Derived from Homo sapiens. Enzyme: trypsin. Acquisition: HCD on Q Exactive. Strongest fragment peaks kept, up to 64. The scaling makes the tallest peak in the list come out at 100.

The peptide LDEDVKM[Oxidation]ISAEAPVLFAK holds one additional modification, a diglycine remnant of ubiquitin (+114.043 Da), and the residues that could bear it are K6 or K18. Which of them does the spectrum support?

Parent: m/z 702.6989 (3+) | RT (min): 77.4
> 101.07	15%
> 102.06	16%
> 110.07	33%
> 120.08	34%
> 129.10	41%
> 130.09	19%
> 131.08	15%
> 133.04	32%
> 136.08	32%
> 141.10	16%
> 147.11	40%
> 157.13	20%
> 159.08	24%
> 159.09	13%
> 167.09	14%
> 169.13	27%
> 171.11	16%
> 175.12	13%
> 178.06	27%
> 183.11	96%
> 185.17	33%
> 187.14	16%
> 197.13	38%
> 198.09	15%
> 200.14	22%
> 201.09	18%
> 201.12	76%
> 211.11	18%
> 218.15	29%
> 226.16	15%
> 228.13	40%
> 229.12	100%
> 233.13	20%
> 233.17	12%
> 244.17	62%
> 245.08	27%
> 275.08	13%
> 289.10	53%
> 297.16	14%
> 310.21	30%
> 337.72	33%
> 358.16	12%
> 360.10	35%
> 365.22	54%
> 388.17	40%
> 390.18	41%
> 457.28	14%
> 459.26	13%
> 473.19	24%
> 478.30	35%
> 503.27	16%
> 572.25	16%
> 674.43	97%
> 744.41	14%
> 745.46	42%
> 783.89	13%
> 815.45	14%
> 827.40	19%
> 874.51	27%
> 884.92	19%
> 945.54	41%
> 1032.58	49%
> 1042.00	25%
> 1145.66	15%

Result: site K6, LDEDVK[GG]M[Oxidation]ISAEAPVLFAK. y3 2+ at 183.11, y3 at 365.22 and y6 at 674.43 will fit K6 but will not fit K18.

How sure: almost certain, 99%
Ion assignments: 147.11: y1; 218.15: y2; 365.22: y3; 183.11: y3 2+; 478.30: y4; 674.43: y6; 337.72: y6 2+; 745.46: y7; 874.51: y8; 945.54: y9; 1032.58: y10; 1145.66: y11; 229.12: b2; 358.16: b3; 473.19: b4; 572.25: b5; 129.10: y1-H2O; 130.09: y1-NH3; 200.14: y2-H2O; 211.11: b2-H2O; 201.12: a2; 131.08: int. SA-CO; 159.08: int. SA; 169.13: int. PV-CO; 197.13: int. PV; 201.09: int. AE; 245.08: int. DE; 310.21: int. PVL; 360.10: int. DED; 390.18: int. K[GG]M[Oxidation]; 457.28: int. PVLF; 503.27: int. K[GG]M[Oxidation]I; 102.06: imm E; 120.08: imm F